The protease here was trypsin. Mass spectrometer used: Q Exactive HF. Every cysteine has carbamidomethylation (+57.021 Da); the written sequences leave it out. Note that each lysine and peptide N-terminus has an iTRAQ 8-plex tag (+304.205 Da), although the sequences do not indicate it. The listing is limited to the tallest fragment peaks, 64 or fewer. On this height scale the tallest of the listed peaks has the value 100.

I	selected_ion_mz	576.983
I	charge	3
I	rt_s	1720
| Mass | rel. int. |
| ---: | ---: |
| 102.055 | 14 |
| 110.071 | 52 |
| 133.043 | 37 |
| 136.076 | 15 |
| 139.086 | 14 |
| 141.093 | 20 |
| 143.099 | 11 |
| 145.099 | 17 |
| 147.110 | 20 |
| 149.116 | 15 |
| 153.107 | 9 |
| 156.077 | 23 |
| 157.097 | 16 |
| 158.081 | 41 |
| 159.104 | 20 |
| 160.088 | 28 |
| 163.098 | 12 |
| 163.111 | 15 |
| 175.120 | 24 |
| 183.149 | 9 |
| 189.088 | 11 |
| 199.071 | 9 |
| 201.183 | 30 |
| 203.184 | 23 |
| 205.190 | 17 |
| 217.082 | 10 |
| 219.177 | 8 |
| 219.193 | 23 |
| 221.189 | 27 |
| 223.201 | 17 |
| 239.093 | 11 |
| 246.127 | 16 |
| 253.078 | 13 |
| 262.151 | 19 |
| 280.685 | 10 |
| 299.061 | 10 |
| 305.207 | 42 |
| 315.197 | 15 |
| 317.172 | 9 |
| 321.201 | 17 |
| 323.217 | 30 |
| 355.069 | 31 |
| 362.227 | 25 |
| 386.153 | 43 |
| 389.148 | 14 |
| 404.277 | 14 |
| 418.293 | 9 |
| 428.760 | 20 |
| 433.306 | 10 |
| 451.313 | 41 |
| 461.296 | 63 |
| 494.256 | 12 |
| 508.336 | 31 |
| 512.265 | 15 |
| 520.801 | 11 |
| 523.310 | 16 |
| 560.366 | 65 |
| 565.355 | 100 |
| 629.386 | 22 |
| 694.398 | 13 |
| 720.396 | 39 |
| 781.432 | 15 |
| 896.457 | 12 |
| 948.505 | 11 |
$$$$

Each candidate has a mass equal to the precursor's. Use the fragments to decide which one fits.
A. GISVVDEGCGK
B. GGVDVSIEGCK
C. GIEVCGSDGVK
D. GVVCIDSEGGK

D (GVVCIDSEGGK).

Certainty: very strong
Assignments: 102.055 -> immonium E, 133.043 -> immonium C(cam), 362.227 -> b1, 389.148 -> internal CID, 433.306 -> a2, 451.313 -> y1, 461.296 -> b2, 508.336 -> y2, 560.366 -> b3, 565.355 -> y3, 694.398 -> y4, 720.396 -> b4, 781.432 -> y5, 896.457 -> y6, 948.505 -> b6